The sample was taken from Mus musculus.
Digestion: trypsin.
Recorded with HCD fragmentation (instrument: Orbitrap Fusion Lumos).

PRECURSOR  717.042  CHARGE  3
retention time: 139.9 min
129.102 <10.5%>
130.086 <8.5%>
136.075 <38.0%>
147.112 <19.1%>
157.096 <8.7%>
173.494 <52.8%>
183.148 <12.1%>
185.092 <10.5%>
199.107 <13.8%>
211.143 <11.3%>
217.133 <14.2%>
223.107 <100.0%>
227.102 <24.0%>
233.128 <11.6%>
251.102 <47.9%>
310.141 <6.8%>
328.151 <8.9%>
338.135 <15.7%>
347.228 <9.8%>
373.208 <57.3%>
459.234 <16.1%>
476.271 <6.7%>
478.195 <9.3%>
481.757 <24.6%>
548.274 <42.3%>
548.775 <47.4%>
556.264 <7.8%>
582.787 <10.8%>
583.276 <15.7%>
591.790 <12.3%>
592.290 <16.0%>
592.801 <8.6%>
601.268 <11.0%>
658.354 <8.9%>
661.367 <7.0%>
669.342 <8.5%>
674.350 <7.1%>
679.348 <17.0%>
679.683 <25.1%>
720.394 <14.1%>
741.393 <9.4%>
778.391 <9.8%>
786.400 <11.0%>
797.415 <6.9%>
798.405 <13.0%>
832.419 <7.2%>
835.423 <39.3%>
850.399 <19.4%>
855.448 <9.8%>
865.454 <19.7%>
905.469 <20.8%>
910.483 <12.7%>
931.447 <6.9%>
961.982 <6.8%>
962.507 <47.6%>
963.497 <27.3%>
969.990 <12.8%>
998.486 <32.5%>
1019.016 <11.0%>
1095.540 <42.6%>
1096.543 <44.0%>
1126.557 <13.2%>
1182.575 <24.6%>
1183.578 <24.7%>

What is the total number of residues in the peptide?
19 residues long.

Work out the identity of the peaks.
- 147.112: y1
- 373.208: y3
- 850.399: y7
- 963.497: y8
- 1126.557: y9
- 798.405: y14 2+
- 905.469: y16 2+
- 969.990: y17 2+
- 679.348: y18 3+
- 211.143: b2
- 669.342: b6
- 910.483: b9
- 129.102: y1-H2O
- 130.086: y1-NH3
- 786.400: y7-CH4SO
- 183.148: a2
- 310.141: internal PET-H2O
- 328.151: internal PET
- 478.195: internal SM[Oxidation]KD
- 556.264: internal PETID
- 136.075: imm(Y)
- 679.683: y18 3+ 13C

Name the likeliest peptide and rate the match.
LPETIDLGALYLSM[Oxidation]KDPEK, firm, 99%
Likely also present: SYSPYDMLESIK (2+, m/z 716.84): b2 251.102, b3 338.135, y3 347.228, y4 476.271, y6 720.394, y7 835.423, y8 998.486, y9 1095.540, y10 1182.575